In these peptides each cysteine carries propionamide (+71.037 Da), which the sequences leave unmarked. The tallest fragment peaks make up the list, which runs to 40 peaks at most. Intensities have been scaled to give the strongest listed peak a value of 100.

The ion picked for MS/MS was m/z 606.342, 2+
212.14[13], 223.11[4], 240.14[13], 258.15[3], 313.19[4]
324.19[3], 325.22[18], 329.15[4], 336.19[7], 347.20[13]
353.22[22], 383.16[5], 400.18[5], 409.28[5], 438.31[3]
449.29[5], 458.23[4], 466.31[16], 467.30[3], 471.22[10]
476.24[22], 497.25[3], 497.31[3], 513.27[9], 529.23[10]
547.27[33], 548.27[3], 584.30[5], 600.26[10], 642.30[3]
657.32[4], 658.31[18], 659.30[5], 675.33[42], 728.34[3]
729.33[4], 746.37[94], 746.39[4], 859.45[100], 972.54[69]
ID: [Gln->pyro-Glu]-QKIIDAQEKR
Posterior probability: 75%
Annotated peaks: 746.39 is y6; 859.45 is y7; 972.54 is y8; 240.14 is b2; 353.22 is b3; 466.31 is b4; 223.11 is b2-NH3; 336.19 is b3-NH3; 449.29 is b4-NH3; 212.14 is a2; 325.22 is a3; 438.31 is a4; 329.15 is int(AQE)

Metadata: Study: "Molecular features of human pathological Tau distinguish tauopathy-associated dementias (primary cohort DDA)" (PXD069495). The biological source of the sample is Homo sapiens. The sample: material: cerebral cortex; clinical group: chronic traumatic encephalopathy; extract: sarkosyl-insoluble fraction. Proteins were cut into peptides with trypsin. The experiment used timsTOF Pro as its mass spectrometer.